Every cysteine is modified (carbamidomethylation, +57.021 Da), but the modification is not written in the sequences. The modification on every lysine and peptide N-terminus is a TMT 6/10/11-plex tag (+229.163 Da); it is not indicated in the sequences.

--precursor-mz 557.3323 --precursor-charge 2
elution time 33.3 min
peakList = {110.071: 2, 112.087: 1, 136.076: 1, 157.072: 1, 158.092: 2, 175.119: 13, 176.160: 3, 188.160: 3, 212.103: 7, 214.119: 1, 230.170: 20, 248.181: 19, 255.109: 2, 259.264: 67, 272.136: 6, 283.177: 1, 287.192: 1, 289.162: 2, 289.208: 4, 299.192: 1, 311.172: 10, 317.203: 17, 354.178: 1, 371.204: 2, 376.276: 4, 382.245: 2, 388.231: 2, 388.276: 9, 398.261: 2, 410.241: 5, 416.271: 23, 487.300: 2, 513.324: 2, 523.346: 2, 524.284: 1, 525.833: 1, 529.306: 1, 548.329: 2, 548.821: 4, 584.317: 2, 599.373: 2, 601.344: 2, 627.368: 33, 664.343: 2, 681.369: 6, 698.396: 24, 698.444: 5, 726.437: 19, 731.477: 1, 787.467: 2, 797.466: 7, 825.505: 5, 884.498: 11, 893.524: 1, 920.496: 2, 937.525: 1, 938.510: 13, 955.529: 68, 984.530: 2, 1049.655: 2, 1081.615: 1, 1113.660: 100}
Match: SVPNVVNR
P(correct): 0.99
Also possible: none in contention
Molecular formula: C45[13C]4H85N14[15N]O14
Calculated mass: 1112.6505 Da
Error: -0.4 ppm
Matched intensity: 59%
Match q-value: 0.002
Protein match: Transketolase (tkt, P45694)
Species: Bacillus subtilis
Precursor neutral mass: 1112.650 Da
Termini: one end was not made by the enzyme
Stretches of unproven order: none
Peak identities:
112.087,imm(R-NH3)
158.092,y1-NH3
175.119,y1
230.170,tag ion
272.136,y2-NH3
289.162,y2
289.208,a1
311.172,internal VPN
317.203,b1
371.204,y3-NH3
388.231,y3
388.276,a2
398.261,b2-H2O
410.241,internal VPNV
416.271,b2
487.300,y4
513.324,b3
524.284,internal PNVVN
548.329,precursor-H2O++
548.821,precursor-NH3++
584.317,y5-NH3
599.373,a4
601.344,y5
627.368,b4
681.369,y6-NH3
698.396,y6
698.444,a5
726.437,b5
797.466,y7
825.505,b6
1113.660,precursor

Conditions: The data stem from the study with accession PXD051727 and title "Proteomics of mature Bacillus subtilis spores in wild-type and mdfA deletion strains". Sample: Bacillus subtilis PY79. Recorded for this sample: strain: PY79; material: mature spores; extract: high pH reversed-phase peptide fraction; fraction: 5. Proteins were subjected to digestion with trypsin. Instrument of acquisition: Orbitrap Fusion.